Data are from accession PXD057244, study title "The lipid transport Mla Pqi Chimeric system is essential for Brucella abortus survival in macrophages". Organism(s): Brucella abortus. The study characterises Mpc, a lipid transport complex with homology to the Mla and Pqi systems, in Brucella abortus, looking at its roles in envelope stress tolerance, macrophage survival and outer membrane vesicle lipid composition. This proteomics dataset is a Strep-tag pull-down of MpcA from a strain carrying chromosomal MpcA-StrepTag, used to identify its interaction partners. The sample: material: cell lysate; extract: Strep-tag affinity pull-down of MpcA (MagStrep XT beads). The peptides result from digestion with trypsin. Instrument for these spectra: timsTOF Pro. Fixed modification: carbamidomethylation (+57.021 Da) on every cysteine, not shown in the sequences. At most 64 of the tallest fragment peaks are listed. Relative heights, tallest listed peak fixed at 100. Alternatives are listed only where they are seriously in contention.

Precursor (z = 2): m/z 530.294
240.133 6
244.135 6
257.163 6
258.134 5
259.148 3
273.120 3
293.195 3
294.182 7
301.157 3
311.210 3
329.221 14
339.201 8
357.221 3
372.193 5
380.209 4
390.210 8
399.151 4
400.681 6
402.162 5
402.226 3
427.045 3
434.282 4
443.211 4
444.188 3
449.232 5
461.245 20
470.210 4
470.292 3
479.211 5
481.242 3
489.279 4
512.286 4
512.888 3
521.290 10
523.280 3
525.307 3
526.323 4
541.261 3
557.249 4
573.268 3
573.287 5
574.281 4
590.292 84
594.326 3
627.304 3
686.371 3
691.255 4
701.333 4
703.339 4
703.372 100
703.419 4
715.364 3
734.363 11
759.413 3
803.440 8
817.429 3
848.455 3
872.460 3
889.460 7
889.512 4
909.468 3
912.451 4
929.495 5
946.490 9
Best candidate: LGSVLEATNR (99%)
PTMs: none
Molecular formula: C44H78N14O16
Theoretical neutral mass: 1058.5720 Da
Bonds covered: 6 of 9
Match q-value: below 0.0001
Source protein: Probable phosphoketolase (BAB2_0836, Q2YK44)
Location: 428-437
Species: Brucella abortus
Order taken from the database: S3-V4, T8-R10
Marked peaks:
b3-H2O: 240.133
b4-H2O: 339.201
y3-H2O: 372.193
y3: 390.210
y4: 461.245
b5: 470.292
precursor-H2O^2+: 521.290
y5-NH3: 573.268
y5: 590.292
y6: 703.372
y8-NH3: 872.460
y8: 889.460
y9: 946.490